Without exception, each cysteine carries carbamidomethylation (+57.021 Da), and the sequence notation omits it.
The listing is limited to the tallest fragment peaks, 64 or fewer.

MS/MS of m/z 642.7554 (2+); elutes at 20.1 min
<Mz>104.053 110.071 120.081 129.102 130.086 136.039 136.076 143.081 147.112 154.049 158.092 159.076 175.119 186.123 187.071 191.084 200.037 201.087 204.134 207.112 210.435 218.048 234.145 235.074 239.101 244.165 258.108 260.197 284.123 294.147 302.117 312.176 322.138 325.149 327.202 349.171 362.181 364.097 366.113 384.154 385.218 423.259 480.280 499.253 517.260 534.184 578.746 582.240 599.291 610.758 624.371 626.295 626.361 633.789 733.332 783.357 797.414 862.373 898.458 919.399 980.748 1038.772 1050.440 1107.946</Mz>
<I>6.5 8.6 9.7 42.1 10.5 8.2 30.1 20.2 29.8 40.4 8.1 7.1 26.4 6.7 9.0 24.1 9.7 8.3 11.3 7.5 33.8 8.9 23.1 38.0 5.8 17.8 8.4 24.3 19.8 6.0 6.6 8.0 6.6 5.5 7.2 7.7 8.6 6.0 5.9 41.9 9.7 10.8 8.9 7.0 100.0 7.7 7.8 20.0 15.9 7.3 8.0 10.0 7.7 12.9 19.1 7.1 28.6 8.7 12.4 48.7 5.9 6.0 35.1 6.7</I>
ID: SM[+15.9949]MGETDPADSK
Probability: 0.99
PTMs: oxidation on M2
Chemical formula: C49H81N13O23S2
Calculated monoisotopic mass: 1283.5010 Da
Mass error: -3.7 ppm
Share of listed intensity explained: 41%
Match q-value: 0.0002
Protein match: Nucleoside diphosphate kinase (LOC116296968, A0A6P8I8H1)
Residues: 90-101
Identified fragments:
517.26 y5+
919.40 y9+
129.10 y1-H2O+
235.07 b2+
1050.44 y10+
147.11 y1+
234.15 y2+
284.12 int DPA
733.33 y7+
130.09 y1-NH3+
862.37 y8+
349.17 y3+
610.76 p-CH4SO++
499.25 y5-H2O+
302.12 b3-CH4SO+
104.05 imm. M
366.11 b3+

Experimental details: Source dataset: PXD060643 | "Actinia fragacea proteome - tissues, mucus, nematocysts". Organism: Actinia fragacea. Experimental condition: material: nematocysts; extract: SDT buffer protein extract, trypsin digest. Protease used: trypsin. Instrument for these spectra: Q Exactive HF.